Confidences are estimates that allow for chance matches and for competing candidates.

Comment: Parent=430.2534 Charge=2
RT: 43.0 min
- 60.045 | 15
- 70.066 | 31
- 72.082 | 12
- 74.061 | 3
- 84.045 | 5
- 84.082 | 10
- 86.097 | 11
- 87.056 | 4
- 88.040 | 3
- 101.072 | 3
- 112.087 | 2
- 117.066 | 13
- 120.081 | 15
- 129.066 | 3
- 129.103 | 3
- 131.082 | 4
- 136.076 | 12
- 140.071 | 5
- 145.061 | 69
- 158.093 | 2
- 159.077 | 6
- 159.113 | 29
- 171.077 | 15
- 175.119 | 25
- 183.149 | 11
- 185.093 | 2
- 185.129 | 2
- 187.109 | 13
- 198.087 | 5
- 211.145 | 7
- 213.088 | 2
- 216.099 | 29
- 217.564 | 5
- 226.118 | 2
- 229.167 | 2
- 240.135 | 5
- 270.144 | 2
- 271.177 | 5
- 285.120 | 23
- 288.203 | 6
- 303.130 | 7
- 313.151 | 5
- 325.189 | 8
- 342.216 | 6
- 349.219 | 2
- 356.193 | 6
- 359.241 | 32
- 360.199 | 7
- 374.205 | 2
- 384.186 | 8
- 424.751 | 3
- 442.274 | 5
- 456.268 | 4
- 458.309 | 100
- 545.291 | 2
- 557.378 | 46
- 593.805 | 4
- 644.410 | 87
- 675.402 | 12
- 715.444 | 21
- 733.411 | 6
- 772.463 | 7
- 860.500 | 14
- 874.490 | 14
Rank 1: SGASVVAIR
Certainty: 99%
Modified residues: none
Formula: C36H66N12O12
Intensity explained: 72%
Bond coverage: 8 of 8
Source protein: Heterochromatin protein 1-binding protein 3 (HP1BP3, Q5SSJ5)
Neutral mass: 858.492 Da
Residues the ladder does not order: none
What each peak is: y1 175.119, y2 288.203, y3 359.241, y4 458.309, y5 557.378, y6 644.410, y7 715.444, y8 772.463, b2 145.061, b3 216.099, b4 303.130, y1-NH3 158.093, y2-NH3 271.177, y3-NH3 342.216, y7-H2O++ 349.219, b3-H2O 198.087, b4-H2O 285.120, b5-H2O 384.186, a1 60.045, a2 117.066, internal-GA-CO 101.072, internal-GA 129.066, internal-AS-CO 131.082, internal-AS 159.077, internal-SV-CO 159.113, internal-AI 185.129, internal-SV 187.109, imm(V) 72.082, imm(L/I) 86.097, imm(R-NH3) 112.087

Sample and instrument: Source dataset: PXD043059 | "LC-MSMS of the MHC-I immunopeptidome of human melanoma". The sample was prepared from Homo sapiens. Recorded for this sample: extract: MHC class I immunoprecipitated peptides. Undigested sample; no protease applied. Measurements were performed with orbitrap as the instrument.